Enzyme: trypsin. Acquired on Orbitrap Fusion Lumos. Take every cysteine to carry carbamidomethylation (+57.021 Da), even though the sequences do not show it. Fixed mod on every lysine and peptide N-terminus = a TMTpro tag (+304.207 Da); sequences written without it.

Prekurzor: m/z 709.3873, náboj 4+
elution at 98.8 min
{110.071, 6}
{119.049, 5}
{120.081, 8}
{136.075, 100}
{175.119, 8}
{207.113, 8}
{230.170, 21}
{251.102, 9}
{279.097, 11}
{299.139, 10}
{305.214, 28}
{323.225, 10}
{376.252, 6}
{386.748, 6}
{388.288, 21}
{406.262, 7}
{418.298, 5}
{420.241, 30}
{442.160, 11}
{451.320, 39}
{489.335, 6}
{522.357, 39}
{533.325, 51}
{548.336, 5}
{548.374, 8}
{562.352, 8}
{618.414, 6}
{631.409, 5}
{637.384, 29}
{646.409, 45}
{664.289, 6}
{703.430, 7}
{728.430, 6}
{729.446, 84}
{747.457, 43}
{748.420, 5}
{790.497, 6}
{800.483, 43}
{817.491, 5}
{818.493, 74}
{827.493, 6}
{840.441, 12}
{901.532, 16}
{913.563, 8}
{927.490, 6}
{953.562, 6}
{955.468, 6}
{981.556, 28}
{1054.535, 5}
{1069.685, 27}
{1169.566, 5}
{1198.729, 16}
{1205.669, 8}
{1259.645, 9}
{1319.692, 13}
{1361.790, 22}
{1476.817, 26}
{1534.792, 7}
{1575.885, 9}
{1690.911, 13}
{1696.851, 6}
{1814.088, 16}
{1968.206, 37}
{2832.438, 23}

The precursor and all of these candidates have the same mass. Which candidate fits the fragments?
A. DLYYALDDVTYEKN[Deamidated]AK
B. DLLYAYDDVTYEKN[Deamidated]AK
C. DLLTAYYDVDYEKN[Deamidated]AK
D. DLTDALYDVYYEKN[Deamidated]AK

Candidate C: DLLTAYYDVDYEKN[Deamidated]AK. Matched b and y fragment ions: 8 for A, 9 for B, 17 for C and 8 for D.

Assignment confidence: 0.99
Marked peaks: imm. Y at 136.075; YD-28 internal at 251.102; YD internal at 279.097; cleaved tag at 305.214; b1 at 420.241; YYD internal at 442.160; y1 at 451.320; y2 at 522.357; b2 at 533.325; KN[Deamidated] internal at 548.336; EK internal at 562.352; a3 at 618.414; y3 at 637.384; b3 at 646.409; b4-18 at 729.446; b4 at 747.457; EKN[Deamidated]A internal at 748.420; a5 at 790.497; b5-18 at 800.483; b5 at 818.493; DYEK internal at 840.441; y10^2 at 927.490; a6 at 953.562; b6 at 981.556; y4 at 1069.685; y5 at 1198.729; b8 at 1259.645; y6 at 1361.790; y7 at 1476.817; y8 at 1575.885; y9 at 1690.911